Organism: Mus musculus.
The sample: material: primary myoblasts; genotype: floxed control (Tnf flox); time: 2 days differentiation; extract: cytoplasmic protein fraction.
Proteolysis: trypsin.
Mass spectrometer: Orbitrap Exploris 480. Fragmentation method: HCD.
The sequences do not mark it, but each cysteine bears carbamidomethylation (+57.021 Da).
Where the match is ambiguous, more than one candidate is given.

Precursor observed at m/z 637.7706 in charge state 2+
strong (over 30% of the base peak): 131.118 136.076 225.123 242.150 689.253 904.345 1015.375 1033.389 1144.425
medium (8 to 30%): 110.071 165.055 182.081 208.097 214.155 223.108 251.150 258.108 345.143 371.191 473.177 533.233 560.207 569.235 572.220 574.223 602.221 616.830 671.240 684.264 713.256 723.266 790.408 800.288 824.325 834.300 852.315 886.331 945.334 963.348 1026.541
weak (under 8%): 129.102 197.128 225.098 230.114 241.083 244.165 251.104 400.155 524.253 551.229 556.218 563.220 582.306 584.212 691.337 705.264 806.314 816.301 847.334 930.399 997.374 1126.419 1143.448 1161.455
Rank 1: LQEGYDHSYY
Estimated confidence: firm, 99%
Alternative assignments: none close
Chemical formula: C58H75N13O20
Error: +1.2 ppm
Backbone bonds with an ion: 8 of 9
Source protein: S-formylglutathione hydrolase (Esd, Q9R0P3)
Species: Mus musculus
Specificity: one end was not made by the enzyme
Residues the ladder does not order: H7-S8
Peak assignments:
ion	m/z
H immonium	110.071
Y immonium	136.076
y1	182.081
a2	214.155
SY-CO internal	223.108
HS internal	225.098
b2-NH3	225.123
QE-CO internal	230.114
b2	242.150
SY internal	251.104
QE internal	258.108
y2	345.143
b3	371.191
GYDH internal	473.177
y4-H2O	551.229
y4	569.235
y9-H2O^2	572.220
y5	684.264
y6	847.334
y7-H2O	886.331
y7	904.345
b8	930.399
y8-H2O	1015.375
y8	1033.389
y9-H2O	1143.448
y9-NH3	1144.425
y9	1161.455